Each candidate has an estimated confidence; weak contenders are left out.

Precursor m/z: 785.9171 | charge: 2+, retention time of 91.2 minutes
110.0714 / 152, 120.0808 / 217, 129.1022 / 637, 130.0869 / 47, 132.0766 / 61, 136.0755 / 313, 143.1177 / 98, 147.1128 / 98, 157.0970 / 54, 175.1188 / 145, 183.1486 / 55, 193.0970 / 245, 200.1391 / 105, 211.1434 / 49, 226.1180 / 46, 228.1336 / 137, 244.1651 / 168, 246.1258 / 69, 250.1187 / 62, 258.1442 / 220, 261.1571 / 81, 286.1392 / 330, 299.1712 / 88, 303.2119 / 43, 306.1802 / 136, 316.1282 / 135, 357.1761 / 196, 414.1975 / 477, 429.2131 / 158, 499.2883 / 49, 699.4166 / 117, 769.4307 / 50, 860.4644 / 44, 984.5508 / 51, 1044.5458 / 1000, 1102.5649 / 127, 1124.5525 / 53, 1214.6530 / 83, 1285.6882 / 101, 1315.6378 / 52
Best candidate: (cam)-VEAGIPSPTVTWTR
Probability: 0.85
Other candidates: none
Elemental formula: C70H111N19O22 | Monoisotopic mass: 1569.8151 Da | Mass error: +2.9 ppm | Explained intensity: 53% | Residues whose order the peaks leave open: P6-S7, P8-T13
Marked peaks: 1044.5458 -> y9, 129.1022 -> a1, 414.1975 -> b4, 286.1392 -> b2, 258.1442 -> a2, 357.1761 -> b3, 175.1188 -> y1, 1285.6882 -> y12, 1214.6530 -> y11, 183.1486 -> int(IP-CO), 157.0970 -> b1, 211.1434 -> int(IP), 860.4644 -> y7

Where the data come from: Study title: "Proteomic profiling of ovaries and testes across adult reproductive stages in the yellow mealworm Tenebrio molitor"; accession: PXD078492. The sample comes from Tenebrio molitor. Sample conditions: material: ovary; time: 1 days post-eclosion. Peptides were generated by digestion with trypsin. Mass spectrometer: Q Exactive HF. Fragmentation method: HCD.